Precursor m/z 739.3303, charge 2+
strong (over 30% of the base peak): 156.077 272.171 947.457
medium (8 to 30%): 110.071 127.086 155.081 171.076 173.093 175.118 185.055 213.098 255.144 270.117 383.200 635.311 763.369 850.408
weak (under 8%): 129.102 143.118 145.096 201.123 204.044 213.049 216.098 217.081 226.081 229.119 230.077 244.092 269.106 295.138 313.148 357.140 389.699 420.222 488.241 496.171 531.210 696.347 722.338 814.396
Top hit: ATDNEPSQFSEPR
Confidence: 99%
Chemical formula: C61H92N18O25 | Calculated monoisotopic mass: 1476.6481 Da | Intensity explained: 66% | Cleavages seen: 8 of 12 | From protein: EMILIN-2 (EMILIN2, Q9BXX0) | Location: 143-155 | Species: Homo sapiens | Observed mass: 1476.646 Da
Fragment annotation:
947.46  y8
272.17  y2
175.12  y1
635.31  y5
850.41  y7
155.08  b2-H2O
255.14  y2-NH3
383.20  y3-H2O
173.09  b2
763.37  y6
488.24  y4
295.14  int(PSQ-H2O)
313.15  int(PSQ)
145.10  a2
230.08  int(DN)
244.09  int(NE)
216.10  int(SQ)
217.08  int(TD)
531.21  b5
226.08  int(NE-H2O)

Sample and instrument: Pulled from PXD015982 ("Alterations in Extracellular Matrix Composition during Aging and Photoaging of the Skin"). Organism(s): Homo sapiens. Experimental condition: material: skin, hip. Digest: trypsin. MS/MS acquired on LTQ Orbitrap Velos.